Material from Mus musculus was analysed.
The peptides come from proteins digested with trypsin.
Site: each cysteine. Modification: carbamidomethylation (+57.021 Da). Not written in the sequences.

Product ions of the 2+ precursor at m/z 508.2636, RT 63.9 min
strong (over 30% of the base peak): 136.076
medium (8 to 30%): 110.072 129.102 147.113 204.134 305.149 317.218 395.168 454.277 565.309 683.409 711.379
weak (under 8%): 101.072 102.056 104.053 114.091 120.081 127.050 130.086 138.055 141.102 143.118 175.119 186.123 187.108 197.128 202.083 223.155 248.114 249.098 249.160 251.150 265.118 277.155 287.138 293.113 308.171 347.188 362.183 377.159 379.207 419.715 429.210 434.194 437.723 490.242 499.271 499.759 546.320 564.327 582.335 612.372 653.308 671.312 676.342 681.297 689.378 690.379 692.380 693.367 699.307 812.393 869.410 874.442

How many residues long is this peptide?
8 amino acid residues.

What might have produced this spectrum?
(fo)-LYEQHLGK
Assignment confidence: fairly high

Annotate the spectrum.
101.07: imm(Q); 102.06: imm(E); 110.07: imm(H); 114.09: a1+; 129.10: y1-H2O+; 130.09: y1-NH3+; 136.08: imm(Y); 147.11: y1+; 186.12: y2-H2O+; 187.11: y2-NH3+; 204.13: y2+; 223.16: HL-CO internal; 251.15: HL internal; 265.12: YE-CO internal; 277.16: a2+; 287.14: b2-H2O+; 293.11: YE internal; 305.15: b2+; 308.17: HLG internal; 317.22: y3+; 347.19: y6-H2O++; 377.16: EQH-H2O internal; 379.21: QHL internal; 395.17: EQH internal; 429.21: y7-NH3++; 434.19: b3+; 437.72: y7++; 454.28: y4+; 565.31: y5-NH3+; 582.34: y5+; 671.31: a5+; 681.30: b5-H2O+; 693.37: y6-H2O+; 699.31: b5+; 711.38: y6+; 812.39: b6+; 869.41: b7+; 874.44: y7+